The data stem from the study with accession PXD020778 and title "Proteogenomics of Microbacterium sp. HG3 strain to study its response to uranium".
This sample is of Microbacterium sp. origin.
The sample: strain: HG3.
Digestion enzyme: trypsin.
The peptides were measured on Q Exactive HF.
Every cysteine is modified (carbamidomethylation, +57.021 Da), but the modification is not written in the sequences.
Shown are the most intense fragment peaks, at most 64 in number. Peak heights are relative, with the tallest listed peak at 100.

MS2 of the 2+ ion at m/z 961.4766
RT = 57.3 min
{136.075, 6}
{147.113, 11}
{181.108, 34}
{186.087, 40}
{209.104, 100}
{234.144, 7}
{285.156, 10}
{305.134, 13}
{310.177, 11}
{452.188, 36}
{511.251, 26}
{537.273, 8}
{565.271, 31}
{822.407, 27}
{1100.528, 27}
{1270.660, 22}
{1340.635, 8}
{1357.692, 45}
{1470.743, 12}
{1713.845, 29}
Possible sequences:
1. HANEISAVTNQFVNSYK: 0.99
Calculated monoisotopic mass: 1920.9330 Da
Precursor mass error: +2.9 ppm
Intensity explained: 95%
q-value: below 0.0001
Measured neutral mass: 1920.939 Da
Residues the ladder does not order: H1-A2, N3-E4, A7-V8, T9-V13, N14-S15
Matched peaks: 136.075 [imm(Y)] | 147.113 [y1+] | 181.108 [a2+] | 186.087 [int(AN)] | 209.104 [b2+] | 305.134 [b3-H2O+] | 310.177 [y2+] | 452.188 [b4+] | 511.251 [y4+] | 565.271 [b5+] | 822.407 [b8+] | 1100.528 [y9+] | 1270.660 [y11+] | 1340.635 [y12-NH3+] | 1357.692 [y12+] | 1470.743 [y13+] | 1713.845 [y15+]